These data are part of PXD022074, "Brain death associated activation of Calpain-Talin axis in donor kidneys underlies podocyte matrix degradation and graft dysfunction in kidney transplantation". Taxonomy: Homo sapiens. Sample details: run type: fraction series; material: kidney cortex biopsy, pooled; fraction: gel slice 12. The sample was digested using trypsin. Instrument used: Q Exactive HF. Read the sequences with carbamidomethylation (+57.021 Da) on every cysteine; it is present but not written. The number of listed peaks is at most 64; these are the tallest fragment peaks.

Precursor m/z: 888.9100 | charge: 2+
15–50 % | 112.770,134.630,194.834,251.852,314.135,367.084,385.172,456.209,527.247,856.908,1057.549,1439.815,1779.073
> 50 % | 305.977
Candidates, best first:
* (+26.02)-SAEAAAEATKNM(+15.99)EAGAGR [low, 40%]
Neutral mass: 1775.805 Da
Identified fragments:
314.135	b(3)
385.172	b(4)
456.209	b(5)
527.247	b(6)
856.908	prec-CH4SO++